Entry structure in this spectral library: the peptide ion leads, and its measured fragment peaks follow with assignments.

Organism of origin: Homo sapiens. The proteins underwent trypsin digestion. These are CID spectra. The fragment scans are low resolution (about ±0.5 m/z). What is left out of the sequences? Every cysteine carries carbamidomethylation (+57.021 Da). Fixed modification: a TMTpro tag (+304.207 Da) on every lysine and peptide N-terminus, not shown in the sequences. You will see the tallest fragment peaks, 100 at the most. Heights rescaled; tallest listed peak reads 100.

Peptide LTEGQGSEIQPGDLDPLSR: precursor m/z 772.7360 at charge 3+
418.27 7 b1+
419.20 9
445.80 10
451.31 12
452.34 5
472.28 23 y4+
473.28 7 y4+ iso1
480.30 6
485.22 29 y9++
485.76 28
486.23 8
489.31 8
498.23 13
499.22 8
540.71 5
544.72 31
545.28 21
545.79 7
548.28 5
549.35 8 y10++
553.76 16
554.33 11
566.28 11
587.30 16 y5+
587.84 6
588.35 5
601.30 6
601.86 7
610.30 42 b9++
610.98 40
627.12 6
631.72 8
632.33 6
637.23 12
648.42 10 b3+
649.72 7
665.31 7
665.89 9
668.40 6
673.28 6
674.33 14 b10++
674.88 7
686.44 5
690.31 21
690.79 11
695.31 7
700.32 17 y6+
712.39 6
713.47 16
715.28 5
729.35 7
730.48 9
737.28 7
737.77 7
738.30 9
740.34 12
740.82 6
741.40 9
746.48 9
752.00 7
753.11 5
754.92 11
755.43 61
756.31 25
757.38 8
760.96 9
761.37 6
761.76 7
763.85 13
764.30 11
805.52 7 a5+
815.41 6 y7+
816.27 5
833.42 9 b5+
865.40 5
865.87 7
872.46 5
890.52 8 b6+
891.46 6
909.49 18
951.53 5 y9-H2O+
969.52 100 y9+
970.46 70 y9+ iso1
971.49 18
977.47 9 b7+
980.47 12
1080.60 5
1097.57 18 y10+
1098.50 11 y10+ iso1
1099.56 4
1106.57 24 b8+
1107.55 14 b8+ iso1
1127.58 16
1219.64 10 b9+
1220.65 8 b9+ iso1
1242.61 6
1347.72 28 b10+
1348.73 22 b10+ iso1
1349.69 9
1371.68 6
Match probability: 99%

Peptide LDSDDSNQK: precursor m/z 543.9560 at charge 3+
225.12 1
243.16 2
281.22 3
281.69 4
282.25 1
290.22 8 y2++
290.72 2
305.30 2
312.16 1
313.13 1
321.18 2
329.68 3
330.22 3
338.71 3
339.27 1
347.23 6
347.72 3
373.69 3
379.78 4
382.19 7
382.70 3
388.35 5
390.75 3 y4++
391.28 1
416.73 2
418.34 4 b1+
423.29 1
425.71 4 b5++
426.25 2
439.72 3
440.29 2
450.39 2
451.35 62 y1+
452.34 13 y1+ iso1
453.46 1
455.22 2
460.13 4
460.70 3
461.20 2
469.23 9 b6++
469.83 4
484.25 2
484.77 3
494.74 2
500.33 1
505.75 2
508.22 2
508.72 5
509.34 3
511.65 10
512.78 2
517.18 10 b7-H2O++
517.71 6
518.24 2
520.47 2
520.95 3
522.27 2
522.83 2
523.33 3
526.33 26 b7++
526.94 21
528.28 1
530.15 1
531.83 4
532.52 100
533.28 17
534.30 1
534.72 3
535.27 7
535.75 3
538.28 22 precursor-H2O+++
562.37 4 y2-NH3+
563.37 2 y2-NH3+ iso1
565.36 2
572.72 4
573.25 3
579.42 13 y2+
580.40 5 y2+ iso1
581.30 9 b8-H2O++
581.78 10
582.36 8
590.27 30 b8++
590.77 27
591.36 10
620.38 3 b3+
621.42 1 b3+ iso1
676.38 4 y3-NH3+
677.34 3
735.40 6 b4+
736.40 3 b4+ iso1
758.38 4
845.41 4
850.44 12 b5+
851.39 7 b5+ iso1
852.36 1
919.44 2
937.44 8 b6+
938.45 5 b6+ iso1
1051.45 4 b7+
1052.45 2 b7+ iso1
Match probability: 99%

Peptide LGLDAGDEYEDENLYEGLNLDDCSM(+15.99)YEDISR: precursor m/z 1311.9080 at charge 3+
418.32 18 b1+
490.21 25 y4+
588.36 15 b3+
703.35 17
704.44 10
774.53 15 b5+
782.26 26 y6+
783.44 10 y6+ iso1
874.16 9
902.38 15 y15++
902.84 15
903.42 16
910.79 10
919.92 55 b14++
920.42 100
920.92 54
946.52 20 b7+
966.88 19 y16++
967.37 11
967.92 9
968.38 13
993.47 12
1001.87 13
1016.46 29 y8+
1017.47 15 y8+ iso1
1039.98 11
1048.48 22 y17++
1048.96 46
1049.50 65
1050.03 10
1058.00 9
1075.63 36 b8+
1076.57 21 b8+ iso1
1077.50 14
1096.44 10
1105.55 9
1151.48 20
1162.55 9
1163.04 12
1170.65 10
1176.46 11 y9+
1177.46 14
1179.54 13
1223.84 26
1224.26 11
1227.48 9
1238.65 39 b9+
1239.65 30 b9+ iso1
1256.14 9
1261.45 9
1264.60 36
1265.10 78 b20++
1265.57 64
1266.03 34
1276.51 15
1284.38 10 y21++
1291.52 27 y10+
1292.49 28
1293.46 17
1367.73 39 b10+
1368.65 16 b10+ iso1
1368.96 10
1369.73 17
1406.59 50 y11+
1407.50 71
1408.56 34
1422.58 12
1482.66 11 b11+
1483.64 14
1495.68 11
1519.64 31 y12+
1520.61 42
1521.58 26
1611.73 26 b12+
1612.80 29 b12+ iso1
1613.66 13
1616.61 12 y13-NH3+ or y27++
1617.04 9
1617.68 9
1633.69 71 y13+
1634.66 99
1635.69 69
1636.67 26
1725.71 9 b13+
1726.79 22
1727.81 11
1786.74 10 y15-NH3+
1803.72 18 y15+
1804.84 35
1805.66 23
1821.85 10 b14-NH3+
1837.15 13 b29++
1837.68 15
1838.24 14
1838.86 55 b14+
1839.85 86
1840.89 59
1841.86 13
1933.81 20
1934.82 15
Match probability: 99%

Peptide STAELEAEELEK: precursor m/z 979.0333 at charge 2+
392.21 8 b1+
451.33 51 y1+
452.18 8 y1+ iso1
462.25 13
475.32 8 b2-H2O+
508.40 12
564.38 12 b3+
576.33 15 y7++
580.37 29 y2+
609.38 31
610.38 9
614.40 10
633.32 53 y8++
689.19 9
693.48 71 y3+
694.42 13 y3+ iso1
722.47 11
732.32 17
783.34 24
804.60 16
806.54 24 b5+
807.54 12 b5+ iso1
809.39 11
815.35 8
822.50 39 y4+
826.96 15
837.47 13
846.07 17
848.86 8
890.48 20
891.43 12
903.95 11
904.40 11
912.96 19
913.45 15
921.38 11
929.89 13
930.45 12
935.51 55 b6+
936.47 19 b6+ iso1
938.92 61
939.48 58
945.99 8
946.94 28
947.52 28
948.00 10
949.44 10
951.62 31 y5+
952.37 12
953.24 15
956.94 9
957.54 20
960.92 20
961.44 100
961.95 36
962.43 25
962.94 9
967.35 10
970.02 38 precursor-H2O++
970.50 13
1006.55 26 b7+
1007.51 16 b7+ iso1
1022.59 41 y6+
1050.44 11
1068.39 12
1120.56 9
1125.63 19
1135.62 47 b8+
1136.60 13 b8+ iso1
1137.60 15
1151.59 27 y7+
1264.65 82 y8+ or b9+
1265.69 17
1307.63 47
1308.60 22
1348.62 11
1364.64 19
1377.73 31 b10+
1378.74 12 b10+ iso1
1393.75 18 y9+
1464.87 9 y10+
1473.65 9
1488.77 11 b11-H2O+
1506.78 51 b11+
1507.71 12 b11+ iso1
1549.63 10
1565.83 21 y11+
1652.86 8
1678.72 9
1728.00 13
1765.84 10
1795.84 12
1796.87 29
1797.87 26
1798.93 19
1799.92 26
1800.99 40
1801.96 54
1802.96 61
1803.95 12
Match probability: 99%